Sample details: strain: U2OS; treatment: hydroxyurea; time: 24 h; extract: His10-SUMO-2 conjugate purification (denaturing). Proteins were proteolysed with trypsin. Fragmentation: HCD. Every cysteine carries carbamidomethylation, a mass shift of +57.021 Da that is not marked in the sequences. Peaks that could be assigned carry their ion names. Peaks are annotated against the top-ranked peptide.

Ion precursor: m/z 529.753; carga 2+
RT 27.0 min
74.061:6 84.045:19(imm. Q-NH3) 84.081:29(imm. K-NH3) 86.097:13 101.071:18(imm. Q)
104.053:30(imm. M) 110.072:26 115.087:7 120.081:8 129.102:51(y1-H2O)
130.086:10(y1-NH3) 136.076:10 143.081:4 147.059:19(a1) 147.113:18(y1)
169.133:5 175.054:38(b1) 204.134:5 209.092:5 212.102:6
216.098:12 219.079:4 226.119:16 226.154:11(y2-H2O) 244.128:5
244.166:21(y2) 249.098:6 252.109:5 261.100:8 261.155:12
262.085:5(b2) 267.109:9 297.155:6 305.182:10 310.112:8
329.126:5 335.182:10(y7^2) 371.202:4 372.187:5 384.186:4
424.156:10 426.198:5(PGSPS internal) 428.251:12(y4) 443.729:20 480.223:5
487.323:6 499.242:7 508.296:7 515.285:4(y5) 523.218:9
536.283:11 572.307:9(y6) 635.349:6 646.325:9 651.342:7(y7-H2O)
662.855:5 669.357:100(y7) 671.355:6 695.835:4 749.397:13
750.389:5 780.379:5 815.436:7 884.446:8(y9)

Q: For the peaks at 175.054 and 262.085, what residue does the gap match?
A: Delta = 87.031; match: serine (S) (residue mass 87.032).

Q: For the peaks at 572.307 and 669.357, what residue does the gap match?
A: The gap equals 97.050 and corresponds to proline (P), which has a residue mass of 97.053.

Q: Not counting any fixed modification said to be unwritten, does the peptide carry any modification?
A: Yes, the peptide is modified: carbamylation on the N-terminus.

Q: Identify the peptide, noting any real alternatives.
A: [Carbamyl]-MSQPGSPSPK, probability 0.99

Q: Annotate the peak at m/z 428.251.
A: m/z 428.251 is assigned as y4, that is, the last 4 residues (PSPK), charge 1+.

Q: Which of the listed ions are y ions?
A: y1, y2, y4, y5, y6, y7 and y9.

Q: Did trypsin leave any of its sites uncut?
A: No.

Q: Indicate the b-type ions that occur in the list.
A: b1 and b2.